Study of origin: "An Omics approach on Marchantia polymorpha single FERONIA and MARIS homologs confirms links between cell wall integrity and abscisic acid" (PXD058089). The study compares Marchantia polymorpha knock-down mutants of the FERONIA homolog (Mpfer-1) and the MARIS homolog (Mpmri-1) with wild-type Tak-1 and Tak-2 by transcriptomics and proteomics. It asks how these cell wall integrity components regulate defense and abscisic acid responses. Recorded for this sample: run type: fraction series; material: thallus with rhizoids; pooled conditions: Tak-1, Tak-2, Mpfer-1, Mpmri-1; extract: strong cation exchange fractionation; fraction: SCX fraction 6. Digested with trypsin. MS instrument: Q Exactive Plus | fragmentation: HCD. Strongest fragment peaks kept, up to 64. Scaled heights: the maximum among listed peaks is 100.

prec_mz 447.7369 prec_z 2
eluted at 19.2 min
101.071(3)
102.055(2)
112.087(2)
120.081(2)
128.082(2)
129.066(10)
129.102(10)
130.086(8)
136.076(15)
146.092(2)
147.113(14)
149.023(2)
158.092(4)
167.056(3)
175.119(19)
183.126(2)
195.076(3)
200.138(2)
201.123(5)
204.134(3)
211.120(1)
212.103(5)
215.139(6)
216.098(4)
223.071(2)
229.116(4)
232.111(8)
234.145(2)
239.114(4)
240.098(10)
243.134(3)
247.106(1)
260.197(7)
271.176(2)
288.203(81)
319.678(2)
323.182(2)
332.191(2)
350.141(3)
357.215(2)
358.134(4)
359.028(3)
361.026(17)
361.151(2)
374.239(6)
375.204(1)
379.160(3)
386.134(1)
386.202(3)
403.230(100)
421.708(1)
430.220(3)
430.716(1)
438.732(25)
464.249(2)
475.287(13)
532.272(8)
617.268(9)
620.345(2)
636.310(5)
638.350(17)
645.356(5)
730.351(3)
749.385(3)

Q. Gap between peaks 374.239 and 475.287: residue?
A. gap=101.048; residue=threonine (T); residue mass=101.048

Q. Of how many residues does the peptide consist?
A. 7 residues in total.

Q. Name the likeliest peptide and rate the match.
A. QQYTNIK - 99%

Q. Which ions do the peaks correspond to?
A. 101.07 -> a(1)+; 129.10 -> y(1)-H2O+; 130.09 -> y(1)-NH3+; 136.08 -> imm(Y); 147.11 -> y(1)+; 239.11 -> b(2)-H2O+; 240.10 -> b(2)-NH3+; 260.20 -> y(2)+; 319.68 -> y(5)++; 357.22 -> y(3)-NH3+; 361.15 -> YTN-H2O internal; 374.24 -> y(3)+; 379.16 -> YTN internal; 438.73 -> precursor-H2O++; 475.29 -> y(4)+; 617.27 -> b(5)-H2O+; 620.35 -> y(5)-H2O+; 638.35 -> y(5)+; 730.35 -> b(6)-H2O+; 749.39 -> y(6)-NH3+

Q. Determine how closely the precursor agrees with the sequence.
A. Theoretical m/z = 447.7376, thus error = -1.6 ppm.

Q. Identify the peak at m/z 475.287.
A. The annotation at m/z 475.287 is y(4)+, which stands for the last 4 residues (TNIK), charge 1+.